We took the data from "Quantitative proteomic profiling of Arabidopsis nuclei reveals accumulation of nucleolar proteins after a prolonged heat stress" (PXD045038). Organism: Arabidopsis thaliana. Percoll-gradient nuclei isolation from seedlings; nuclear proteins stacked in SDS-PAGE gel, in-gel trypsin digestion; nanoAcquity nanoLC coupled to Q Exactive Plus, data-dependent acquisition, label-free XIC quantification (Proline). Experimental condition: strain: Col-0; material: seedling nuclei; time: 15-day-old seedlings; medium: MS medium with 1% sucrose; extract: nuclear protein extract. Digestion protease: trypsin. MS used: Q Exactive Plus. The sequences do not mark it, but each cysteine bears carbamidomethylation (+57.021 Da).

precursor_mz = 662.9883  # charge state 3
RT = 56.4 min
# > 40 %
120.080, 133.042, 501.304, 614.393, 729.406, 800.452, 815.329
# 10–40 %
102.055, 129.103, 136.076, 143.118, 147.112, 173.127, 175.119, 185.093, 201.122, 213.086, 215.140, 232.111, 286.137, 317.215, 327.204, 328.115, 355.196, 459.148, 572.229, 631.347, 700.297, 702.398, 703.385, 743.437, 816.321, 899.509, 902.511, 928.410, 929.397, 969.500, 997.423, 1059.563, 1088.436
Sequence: DPDMLQDLCVADLPSGIK
Estimated probability: 0.98
Modifications: only the fixed ones; Chemical formula: C84H139N21O30S2; Calculated mass: 1985.9438 Da; Precursor mass error: -0.4 ppm; Intensity explained: 67%; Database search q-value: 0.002; Species: Arabidopsis thaliana; Neutral mass: 1985.943 Da; Specificity: one end was not made by the enzyme; Order not shown by the fragments: D1-P2, P14-S15, G16-I17
Assigned peaks: 147.112 y1; 317.215 y3; 501.304 y5; 614.393 y6; 729.406 y7; 800.452 y8; 899.509 y9; 1059.563 y10; 213.086 b2; 328.115 b3; 459.148 b4; 572.229 b5; 700.297 b6; 815.329 b7; 928.410 b8; 1088.436 b9; 129.103 y1-H2O; 185.093 a2; 286.137 internal-VAD; 355.196 internal-LPSG; 133.042 imm. C(cam)